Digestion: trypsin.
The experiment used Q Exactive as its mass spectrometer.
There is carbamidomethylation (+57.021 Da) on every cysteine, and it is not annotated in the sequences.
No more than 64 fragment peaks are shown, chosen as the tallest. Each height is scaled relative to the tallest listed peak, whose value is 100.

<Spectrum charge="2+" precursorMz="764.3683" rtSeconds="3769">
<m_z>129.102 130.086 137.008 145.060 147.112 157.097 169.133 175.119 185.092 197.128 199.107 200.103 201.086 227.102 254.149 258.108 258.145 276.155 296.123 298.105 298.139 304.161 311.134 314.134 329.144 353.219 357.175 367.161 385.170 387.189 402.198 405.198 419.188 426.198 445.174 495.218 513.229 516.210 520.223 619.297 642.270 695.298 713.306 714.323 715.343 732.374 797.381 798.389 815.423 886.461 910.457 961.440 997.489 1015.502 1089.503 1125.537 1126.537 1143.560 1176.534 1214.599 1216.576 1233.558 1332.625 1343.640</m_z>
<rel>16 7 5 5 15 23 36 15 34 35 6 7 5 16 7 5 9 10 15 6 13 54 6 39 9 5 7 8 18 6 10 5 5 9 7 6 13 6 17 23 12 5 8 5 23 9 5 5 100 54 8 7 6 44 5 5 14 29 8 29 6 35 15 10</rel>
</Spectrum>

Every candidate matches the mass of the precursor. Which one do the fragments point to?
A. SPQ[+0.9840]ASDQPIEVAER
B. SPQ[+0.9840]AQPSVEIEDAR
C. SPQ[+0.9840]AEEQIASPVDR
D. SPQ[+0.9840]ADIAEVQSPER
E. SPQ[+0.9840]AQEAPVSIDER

E; SPQ[+0.9840]AQEAPVSIDER.

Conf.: near certain
What each peak is: 815.423 = y7, 304.161 = y2, 886.461 = y8, 1015.502 = y9, 314.134 = b3, 169.133 = internal-PV-CO, 197.128 = internal-PV, 185.092 = b2, 1214.599 = y11, 1143.560 = y10, 157.097 = a2, 619.297 = y5, 385.170 = b4, 227.102 = internal-PQ[+0.9840], 175.119 = y1, 296.123 = b3-H2O, 1126.537 = y10-NH3, 298.139 = internal-PQ[+0.9840]A, 513.229 = b5, 642.270 = b6, 1343.640 = y12, 426.198 = internal-PQ[+0.9840]AQ, 329.144 = internal-Q[+0.9840]AQ, 713.306 = b7, 367.161 = b4-H2O, 200.103 = internal-AQ, 357.175 = a4, 997.489 = y9-H2O, 495.218 = b5-H2O, 199.107 = internal-PQ[+0.9840]-CO, 419.188 = y3, 798.389 = y7-NH3, 258.108 = internal-QE, 695.298 = b7-H2O, 201.086 = internal-Q[+0.9840]A